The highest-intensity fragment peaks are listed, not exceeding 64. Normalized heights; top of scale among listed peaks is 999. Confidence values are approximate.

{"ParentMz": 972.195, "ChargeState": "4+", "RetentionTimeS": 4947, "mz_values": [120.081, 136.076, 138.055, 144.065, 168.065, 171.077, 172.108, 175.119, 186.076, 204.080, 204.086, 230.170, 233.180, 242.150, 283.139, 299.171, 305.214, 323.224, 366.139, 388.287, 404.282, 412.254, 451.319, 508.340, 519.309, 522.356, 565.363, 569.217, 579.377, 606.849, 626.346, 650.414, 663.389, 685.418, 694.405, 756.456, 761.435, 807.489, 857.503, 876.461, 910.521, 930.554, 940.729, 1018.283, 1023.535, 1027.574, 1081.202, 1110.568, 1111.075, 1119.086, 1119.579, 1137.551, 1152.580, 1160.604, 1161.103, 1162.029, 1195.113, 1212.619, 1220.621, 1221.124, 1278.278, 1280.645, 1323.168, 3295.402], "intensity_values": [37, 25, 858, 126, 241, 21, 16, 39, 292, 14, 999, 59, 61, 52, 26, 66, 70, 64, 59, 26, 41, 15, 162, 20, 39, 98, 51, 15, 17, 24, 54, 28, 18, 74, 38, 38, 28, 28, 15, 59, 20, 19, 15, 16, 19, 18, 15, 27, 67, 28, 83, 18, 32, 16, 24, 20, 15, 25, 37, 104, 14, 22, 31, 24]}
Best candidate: (tmtpro)-VDLEDFENNTAYAK(tmtpro) carrying about 1648 Da of N-glycan of unsettled composition, taking the precursor as the M+1 isotope peak (0.90)
Neutral mass: 3884.751 Da
Matched peaks:
HexNAc oxonium 204.086
HexNAc fragment oxonium 138.055
HexNAc-H2O oxonium 186.076
HexNAc-2H2O oxonium 168.065
y1 451.319
HexNAc fragment oxonium 144.065
Y1^2+ isotope 1221.124
y2 522.356
y3 685.418
tag ion 305.214
HexHexNAc oxonium 366.139
b5 876.461
b1 404.282
b2 519.309
y4 756.456
imm. F 120.081
Y1^2+ 1220.621
b7 1152.580
Y0^2+ 1119.086
b4 761.435
imm. Y 136.076
b6 1023.535
y5 857.503

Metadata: Sample from Homo sapiens. Digestion enzyme: trypsin. The mass spectrometer used was Orbitrap Exploris 480, with HCD as the fragmentation method.